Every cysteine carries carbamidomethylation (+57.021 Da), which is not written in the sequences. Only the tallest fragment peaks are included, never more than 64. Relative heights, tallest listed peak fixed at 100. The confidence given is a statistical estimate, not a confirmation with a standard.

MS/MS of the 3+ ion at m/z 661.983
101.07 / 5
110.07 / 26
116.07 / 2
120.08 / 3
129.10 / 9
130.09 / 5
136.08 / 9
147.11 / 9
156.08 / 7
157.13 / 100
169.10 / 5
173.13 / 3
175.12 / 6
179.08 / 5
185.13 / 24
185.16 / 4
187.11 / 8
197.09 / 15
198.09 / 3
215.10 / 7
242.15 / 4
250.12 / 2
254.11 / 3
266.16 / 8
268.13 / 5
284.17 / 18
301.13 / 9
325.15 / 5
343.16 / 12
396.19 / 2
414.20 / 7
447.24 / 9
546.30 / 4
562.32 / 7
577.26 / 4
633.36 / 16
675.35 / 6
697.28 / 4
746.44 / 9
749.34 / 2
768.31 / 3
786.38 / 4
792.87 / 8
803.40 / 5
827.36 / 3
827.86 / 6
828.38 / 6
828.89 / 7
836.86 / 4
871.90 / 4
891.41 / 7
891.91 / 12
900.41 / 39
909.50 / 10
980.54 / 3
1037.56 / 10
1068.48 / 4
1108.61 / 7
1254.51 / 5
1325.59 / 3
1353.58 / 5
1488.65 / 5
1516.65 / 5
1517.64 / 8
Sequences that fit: {"AIGSASEGAQSSLQEVYHK plus a sodium ion in place of a proton (+21.982 Da), site not determined": "90%"}
Taxon: Homo sapiens
Observed mass: 1982.927 Da
Ions assigned:
147.11 → y1
284.17 → y2
447.24 → y3
546.30 → y4
675.35 → y5
803.40 → y6
749.34 → y13^2
792.87 → y14^2
828.38 → y15^2
871.90 → y16^2
900.41 → y17^2
185.13 → b2
242.15 → b3
129.10 → y1-H2O
130.09 → y1-NH3
266.16 → y2-H2O
786.38 → y6-NH3
891.41 → y17-H2O^2
891.91 → y17-NH3^2
157.13 → a2
301.13 → internal YH
101.07 → Imm-Q
110.07 → Imm-H
136.08 → Imm-Y

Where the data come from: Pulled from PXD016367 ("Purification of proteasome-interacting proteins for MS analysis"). Source organism: Homo sapiens. The study screens for proteins that interact with the proteasome in human HCT116 cells. Cells with an endogenous PSMD6-EGFP-3xFLAG knock-in and untagged wild-type cells were formaldehyde cross-linked, and proteasome complexes were affinity-purified with anti-FLAG beads for LC-MS/MS, with wild type as the background control. Experimental condition: strain: HCT116; material: cells; genotype: PSMD6-EGFP-3xFLAG knock-in (homozygous); treatment: formaldehyde cross-linking 0.2%; extract: anti-FLAG pull-down, FLAG peptide elution. The enzyme used for digestion was trypsin. Note that the data were acquired on Q Exactive with HCD fragmentation.